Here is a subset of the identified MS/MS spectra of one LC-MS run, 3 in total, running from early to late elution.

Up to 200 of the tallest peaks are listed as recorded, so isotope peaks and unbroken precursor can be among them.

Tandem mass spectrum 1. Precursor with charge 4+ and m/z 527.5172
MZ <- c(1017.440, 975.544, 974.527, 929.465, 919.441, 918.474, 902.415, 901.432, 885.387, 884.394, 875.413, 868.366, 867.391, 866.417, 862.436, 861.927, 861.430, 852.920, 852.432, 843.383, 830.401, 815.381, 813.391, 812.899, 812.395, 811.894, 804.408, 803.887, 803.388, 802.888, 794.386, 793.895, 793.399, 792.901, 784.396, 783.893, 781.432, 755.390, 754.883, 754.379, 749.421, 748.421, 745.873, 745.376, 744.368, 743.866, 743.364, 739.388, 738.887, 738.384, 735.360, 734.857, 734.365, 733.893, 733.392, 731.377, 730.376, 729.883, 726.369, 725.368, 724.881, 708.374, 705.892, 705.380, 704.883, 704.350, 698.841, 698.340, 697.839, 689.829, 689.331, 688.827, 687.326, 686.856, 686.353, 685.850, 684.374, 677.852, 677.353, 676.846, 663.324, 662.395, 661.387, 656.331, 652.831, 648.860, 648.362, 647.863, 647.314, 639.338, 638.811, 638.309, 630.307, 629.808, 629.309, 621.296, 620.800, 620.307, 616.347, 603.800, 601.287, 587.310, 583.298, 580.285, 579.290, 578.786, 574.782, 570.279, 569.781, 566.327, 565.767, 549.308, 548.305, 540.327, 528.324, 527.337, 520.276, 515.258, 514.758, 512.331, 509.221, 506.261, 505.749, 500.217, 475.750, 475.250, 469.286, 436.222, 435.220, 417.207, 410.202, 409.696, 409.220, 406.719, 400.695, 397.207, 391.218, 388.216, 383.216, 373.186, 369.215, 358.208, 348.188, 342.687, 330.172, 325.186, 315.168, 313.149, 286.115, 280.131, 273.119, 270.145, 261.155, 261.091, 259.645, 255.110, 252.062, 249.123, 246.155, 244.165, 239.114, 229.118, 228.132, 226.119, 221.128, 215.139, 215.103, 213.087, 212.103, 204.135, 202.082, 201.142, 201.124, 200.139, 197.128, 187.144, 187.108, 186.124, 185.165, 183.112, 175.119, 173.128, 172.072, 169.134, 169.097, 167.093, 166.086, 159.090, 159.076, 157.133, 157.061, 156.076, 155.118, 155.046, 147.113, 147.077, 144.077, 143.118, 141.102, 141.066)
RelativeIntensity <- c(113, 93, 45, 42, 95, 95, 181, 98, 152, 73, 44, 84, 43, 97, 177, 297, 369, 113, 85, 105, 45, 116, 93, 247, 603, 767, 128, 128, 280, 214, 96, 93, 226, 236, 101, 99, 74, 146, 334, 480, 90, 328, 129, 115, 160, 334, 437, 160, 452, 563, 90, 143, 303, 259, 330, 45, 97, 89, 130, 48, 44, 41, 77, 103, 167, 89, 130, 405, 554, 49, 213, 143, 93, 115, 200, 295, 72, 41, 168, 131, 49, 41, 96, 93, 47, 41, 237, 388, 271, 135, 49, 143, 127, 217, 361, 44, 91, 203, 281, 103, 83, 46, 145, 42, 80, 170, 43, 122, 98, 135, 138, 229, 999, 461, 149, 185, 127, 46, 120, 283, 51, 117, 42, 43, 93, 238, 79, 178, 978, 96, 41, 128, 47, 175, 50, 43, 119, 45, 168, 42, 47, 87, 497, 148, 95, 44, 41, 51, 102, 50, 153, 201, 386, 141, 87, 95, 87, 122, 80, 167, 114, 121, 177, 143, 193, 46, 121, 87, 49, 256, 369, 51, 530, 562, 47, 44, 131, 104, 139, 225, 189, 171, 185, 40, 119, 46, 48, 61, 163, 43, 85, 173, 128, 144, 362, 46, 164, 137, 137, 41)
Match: HASNIVDLTQTDRC(cam)LHAR
Confidence: firm
Peaks accounted for:
y1 175.119
y2 246.155
y3 383.216
y6++ 406.719
b8-NH3++ 417.207
y8-H2O++ 505.749
y8++ 514.758
y8++ isotope 515.258
y9-H2O++ 569.781
y9-NH3++ 570.279
y9++ 578.786
y9++ isotope 579.290
y10-H2O++ 620.307
y10-NH3++ 620.800
y10-NH3++ isotope 621.296
y10++ 629.309
y10++ isotope 629.808
y10++ 2nd isotope 630.307
y5 656.331
y11-H2O++ 676.846
y11-H2O++ isotope 677.353
y11-H2O++ 2nd isotope 677.852
y11++ 685.850
y11++ isotope 686.353
y11++ 2nd isotope 686.856
b13++ 726.369
y12-H2O++ 734.365
y12-NH3++ 734.857
y12-NH3++ isotope 735.360
y12++ 743.364
y12++ isotope 743.866
y12++ 2nd isotope 744.368
y13-H2O++ 783.893
y13-H2O++ isotope 784.396
y13++ 792.901
y13++ isotope 793.399
y13++ 2nd isotope 793.895

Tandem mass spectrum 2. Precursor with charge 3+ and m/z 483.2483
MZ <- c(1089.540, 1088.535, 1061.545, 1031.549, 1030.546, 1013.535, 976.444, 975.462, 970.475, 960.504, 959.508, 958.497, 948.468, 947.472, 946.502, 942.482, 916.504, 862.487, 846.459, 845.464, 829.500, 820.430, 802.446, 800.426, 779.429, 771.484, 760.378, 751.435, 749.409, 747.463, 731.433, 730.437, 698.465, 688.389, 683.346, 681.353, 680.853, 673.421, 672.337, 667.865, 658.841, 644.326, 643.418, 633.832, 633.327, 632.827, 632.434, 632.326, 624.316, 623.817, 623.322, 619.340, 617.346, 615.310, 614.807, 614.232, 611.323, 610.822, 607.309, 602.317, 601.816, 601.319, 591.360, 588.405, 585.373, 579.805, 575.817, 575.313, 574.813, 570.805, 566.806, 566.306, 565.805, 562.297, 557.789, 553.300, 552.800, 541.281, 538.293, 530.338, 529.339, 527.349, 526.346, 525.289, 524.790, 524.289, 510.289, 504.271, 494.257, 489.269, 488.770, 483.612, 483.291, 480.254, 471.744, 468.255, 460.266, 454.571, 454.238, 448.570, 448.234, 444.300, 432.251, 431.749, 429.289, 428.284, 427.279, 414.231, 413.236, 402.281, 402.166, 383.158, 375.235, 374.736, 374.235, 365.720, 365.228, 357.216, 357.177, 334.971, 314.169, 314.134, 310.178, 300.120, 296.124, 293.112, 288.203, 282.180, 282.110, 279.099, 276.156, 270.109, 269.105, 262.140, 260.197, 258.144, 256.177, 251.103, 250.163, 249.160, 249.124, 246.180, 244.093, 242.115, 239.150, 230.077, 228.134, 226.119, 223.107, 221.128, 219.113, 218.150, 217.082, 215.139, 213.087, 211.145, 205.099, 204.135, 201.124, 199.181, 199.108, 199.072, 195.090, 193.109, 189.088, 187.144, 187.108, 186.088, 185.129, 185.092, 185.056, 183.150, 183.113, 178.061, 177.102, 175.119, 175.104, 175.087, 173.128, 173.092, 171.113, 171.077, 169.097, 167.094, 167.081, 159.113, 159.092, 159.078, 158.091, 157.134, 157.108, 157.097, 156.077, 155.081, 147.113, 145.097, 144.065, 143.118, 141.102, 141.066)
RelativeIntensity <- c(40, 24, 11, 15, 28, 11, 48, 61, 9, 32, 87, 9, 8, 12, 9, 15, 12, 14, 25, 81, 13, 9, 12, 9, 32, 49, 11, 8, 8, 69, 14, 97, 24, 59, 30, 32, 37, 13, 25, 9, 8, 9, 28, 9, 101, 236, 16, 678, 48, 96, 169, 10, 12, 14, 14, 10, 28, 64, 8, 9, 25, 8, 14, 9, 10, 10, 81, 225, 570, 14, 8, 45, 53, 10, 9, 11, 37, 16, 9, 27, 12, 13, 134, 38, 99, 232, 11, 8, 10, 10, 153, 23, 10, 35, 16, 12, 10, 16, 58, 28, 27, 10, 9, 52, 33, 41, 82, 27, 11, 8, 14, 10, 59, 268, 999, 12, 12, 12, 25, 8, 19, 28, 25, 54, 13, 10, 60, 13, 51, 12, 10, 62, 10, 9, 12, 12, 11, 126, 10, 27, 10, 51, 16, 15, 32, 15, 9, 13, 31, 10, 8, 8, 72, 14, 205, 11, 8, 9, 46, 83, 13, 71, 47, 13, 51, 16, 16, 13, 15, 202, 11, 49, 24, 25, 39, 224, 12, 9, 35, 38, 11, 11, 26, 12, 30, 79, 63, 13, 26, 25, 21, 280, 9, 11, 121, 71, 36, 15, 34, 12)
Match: SPDTANDGFVRLR
Confidence: firm
Peaks accounted for:
int TA-CO 145.097
int TA-H2O 155.081
a2 157.097
y1-H2O 157.108
y1-NH3 158.091
b2-H2O 167.081
int TA 173.092
y1 175.119
int GF-CO 177.102
b2 185.092
int AN 186.088
int DT-CO 189.088
int DT-H2O 199.072
int GF 205.099
int PD 213.087
int DT 217.082
int ND 230.077
int VR 256.177
b3-H2O 282.110
y2 288.203
int PDT-H2O 296.124
b3 300.120
int PDT 314.134
y6-NH3++ 365.720
y6++ 374.235
y6++ isotope 374.736
y6++ 2nd isotope 375.235
b4-H2O 383.158
y3-NH3 427.279
y3-NH3 isotope 428.284
y7++ 431.749
y7++ isotope 432.251
y3 444.300
y12+++ 454.238
y12+++ isotope 454.571
int GFVR 460.266
y8-NH3++ 480.254
y8++ 488.770
y8++ isotope 489.269
y9++ 524.289
y9++ isotope 524.790
y9++ 2nd isotope 525.289
y4-NH3 526.346
y4-NH3 isotope 527.349
y10-H2O++ 565.805
y10-H2O++ isotope 566.306
y10-H2O++ 2nd isotope 566.806
y10++ 574.813
y10++ isotope 575.313
y10++ 2nd isotope 575.817
y11-H2O++ 623.322
y11++ 632.326
y11++ isotope 632.827
y11++ 2nd isotope 633.327
y11++ 3rd isotope 633.832
y12-NH3++ 672.337
y5-NH3 673.421
y12++ 680.853
y12++ isotope 681.353
y6-NH3 730.437
y6 747.463
y7-NH3 845.464
y7 862.487
y8-NH3 959.508
y8-NH3 isotope 960.504
y9-NH3 1030.546
y9-NH3 isotope 1031.549

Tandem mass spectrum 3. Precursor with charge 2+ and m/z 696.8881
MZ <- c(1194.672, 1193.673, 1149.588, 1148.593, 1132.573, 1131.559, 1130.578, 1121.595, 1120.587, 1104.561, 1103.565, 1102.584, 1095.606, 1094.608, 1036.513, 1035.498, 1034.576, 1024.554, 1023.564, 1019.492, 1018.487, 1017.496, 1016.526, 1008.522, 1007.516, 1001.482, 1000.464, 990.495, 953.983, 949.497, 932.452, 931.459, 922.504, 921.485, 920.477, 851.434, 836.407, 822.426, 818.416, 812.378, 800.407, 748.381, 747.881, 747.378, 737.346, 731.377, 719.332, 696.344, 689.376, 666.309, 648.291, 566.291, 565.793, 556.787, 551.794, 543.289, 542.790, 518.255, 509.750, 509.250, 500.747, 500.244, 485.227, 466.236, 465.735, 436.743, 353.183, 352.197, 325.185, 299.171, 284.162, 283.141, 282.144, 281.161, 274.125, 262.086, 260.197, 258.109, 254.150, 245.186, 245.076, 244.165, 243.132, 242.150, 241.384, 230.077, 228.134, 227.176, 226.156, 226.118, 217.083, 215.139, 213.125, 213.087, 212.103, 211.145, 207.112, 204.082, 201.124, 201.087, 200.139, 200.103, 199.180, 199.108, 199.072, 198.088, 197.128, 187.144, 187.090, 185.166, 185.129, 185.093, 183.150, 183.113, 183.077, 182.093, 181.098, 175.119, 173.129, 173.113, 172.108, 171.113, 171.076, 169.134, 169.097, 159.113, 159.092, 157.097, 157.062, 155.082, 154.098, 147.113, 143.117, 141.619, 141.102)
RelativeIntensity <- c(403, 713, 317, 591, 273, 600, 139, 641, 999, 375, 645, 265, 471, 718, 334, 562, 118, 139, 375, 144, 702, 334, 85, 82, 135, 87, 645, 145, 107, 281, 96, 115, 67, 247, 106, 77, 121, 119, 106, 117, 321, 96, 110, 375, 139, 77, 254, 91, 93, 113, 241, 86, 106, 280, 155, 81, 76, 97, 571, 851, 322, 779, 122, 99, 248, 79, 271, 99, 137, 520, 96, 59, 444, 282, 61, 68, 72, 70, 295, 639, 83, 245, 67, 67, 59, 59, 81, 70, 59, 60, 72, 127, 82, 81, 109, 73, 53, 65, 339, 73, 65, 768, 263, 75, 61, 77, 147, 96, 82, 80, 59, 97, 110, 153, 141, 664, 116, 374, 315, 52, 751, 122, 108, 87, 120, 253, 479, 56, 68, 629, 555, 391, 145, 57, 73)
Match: QAVAYRQMSLLL
Confidence: firm
Peaks accounted for:
int AV-CO 143.117
int AV 171.113
a2 172.108
a2 isotope 173.113
int SL-CO 173.129
b2-H2O 182.093
b2-NH3 183.077
int SL-H2O 183.113
b2 200.103
int SL 201.124
y2-H2O 227.176
int AVA 242.150
y2 245.186
b3-H2O 281.161
b3-NH3 282.144
b3 299.171
b4-H2O 352.197
b4-NH3 353.183
b8-H2O++ 465.735
b8-H2O++ isotope 466.236
b9-H2O++ 509.250
b9-H2O++ isotope 509.750
b9++ 518.255
b10-H2O++ 565.793
b10-H2O++ isotope 566.291
b6 689.376
b7-NH3 800.407
b8-NH3 931.459
a9 1007.516
a9 isotope 1008.522
b9-H2O 1017.496
b9-NH3 1018.487
b9-NH3 isotope 1019.492
y8 1023.564
b9 1035.498
y9 1094.608
y9 isotope 1095.606
a10 1120.587
a10 isotope 1121.595
b10-H2O 1130.578
b10-NH3 1131.559
b10 1148.593
b10 isotope 1149.588
y10 1193.673
y10 isotope 1194.672

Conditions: The analysed material came from Equus caballus. The protein sample was treated with trypsin for digestion. Fragmentation method: HCD.